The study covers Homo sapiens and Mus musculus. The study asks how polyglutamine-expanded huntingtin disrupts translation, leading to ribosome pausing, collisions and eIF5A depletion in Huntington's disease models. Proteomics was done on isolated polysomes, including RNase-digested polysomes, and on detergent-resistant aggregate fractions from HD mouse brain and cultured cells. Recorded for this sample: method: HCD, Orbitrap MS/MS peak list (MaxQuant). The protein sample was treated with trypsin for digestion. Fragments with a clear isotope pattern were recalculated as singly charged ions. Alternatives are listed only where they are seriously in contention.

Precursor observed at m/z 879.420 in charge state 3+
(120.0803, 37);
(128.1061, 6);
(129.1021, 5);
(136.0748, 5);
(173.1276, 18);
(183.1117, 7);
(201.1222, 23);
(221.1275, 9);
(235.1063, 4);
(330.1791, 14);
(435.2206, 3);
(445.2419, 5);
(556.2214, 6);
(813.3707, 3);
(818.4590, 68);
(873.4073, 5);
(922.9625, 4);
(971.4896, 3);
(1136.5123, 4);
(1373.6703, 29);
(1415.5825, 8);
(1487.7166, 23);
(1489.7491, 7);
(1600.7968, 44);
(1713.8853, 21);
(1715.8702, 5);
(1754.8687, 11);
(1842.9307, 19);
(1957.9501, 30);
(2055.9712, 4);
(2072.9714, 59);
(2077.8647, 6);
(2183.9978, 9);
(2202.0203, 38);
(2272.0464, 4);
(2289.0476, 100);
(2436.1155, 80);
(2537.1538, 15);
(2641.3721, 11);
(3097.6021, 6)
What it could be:
  VTFSEDDEIINPEDVDPSVGRFR	99%
Modifications: none; Chemical formula: C114H174N30O42; Theoretical neutral mass: 2635.2402 Da; Matched intensity: 87%; Cleavages seen: 12 of 22; Neutral mass: 2635.238 Da
Explained peaks:
2289.0476	y20
2436.1155	y21
818.4590	y7
2072.9714	y18
1600.7968	y14
2202.0203	y19
120.0803	imm F
1957.9501	y17
1373.6703	y12
201.1222	b2
1487.7166	y13
1713.8853	y15
1842.9307	y16
173.1276	a2
2537.1538	y22
330.1791	b3-H2O
2183.9978	y19-H2O
183.1117	b2-H2O
556.2214	int(PEDVD)
873.4073	p-H2O+++
235.1063	int(FS)
1136.5123	y20-NH3++
435.2206	b4